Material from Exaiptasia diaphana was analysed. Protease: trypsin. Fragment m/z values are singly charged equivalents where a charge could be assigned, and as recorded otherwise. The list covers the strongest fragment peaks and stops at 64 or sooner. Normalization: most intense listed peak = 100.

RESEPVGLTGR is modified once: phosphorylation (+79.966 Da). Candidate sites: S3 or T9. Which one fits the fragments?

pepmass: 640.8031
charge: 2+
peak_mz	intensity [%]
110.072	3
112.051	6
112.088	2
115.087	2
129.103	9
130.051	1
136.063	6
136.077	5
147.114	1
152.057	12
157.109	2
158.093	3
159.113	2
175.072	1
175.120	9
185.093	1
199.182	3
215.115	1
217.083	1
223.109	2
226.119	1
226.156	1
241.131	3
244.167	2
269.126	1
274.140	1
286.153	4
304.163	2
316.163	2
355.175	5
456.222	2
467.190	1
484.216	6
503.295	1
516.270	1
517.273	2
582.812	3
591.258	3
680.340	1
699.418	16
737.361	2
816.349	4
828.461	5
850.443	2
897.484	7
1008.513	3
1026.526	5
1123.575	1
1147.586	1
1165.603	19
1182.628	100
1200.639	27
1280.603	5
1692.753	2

The location is S3: RES[+79.9663]EPVGLTGR. When tested against y5 at 503.295, y7 at 699.418 and y8 at 828.461, the placement at S3 holds and the placement at T9 does not.

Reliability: very strong
Identified fragments:
ion	m/z
y7	699.42
y1	175.12
y9-H3PO4	897.48
b4-H3PO4	484.22
b3-H3PO4	355.18
parent	1280.60
y8	828.46
y10-H3PO4	1026.53
b2	286.15
y1-NH3	158.09
b10-H3PO4	1008.51
y1-H2O	157.11
immonium R-NH3	112.09
b8-H3PO4	850.44
b7-H3PO4	737.36
y3-NH3	316.16
y5	503.30
b6-H3PO4	680.34
y2-NH3	215.12
b2-NH3	269.13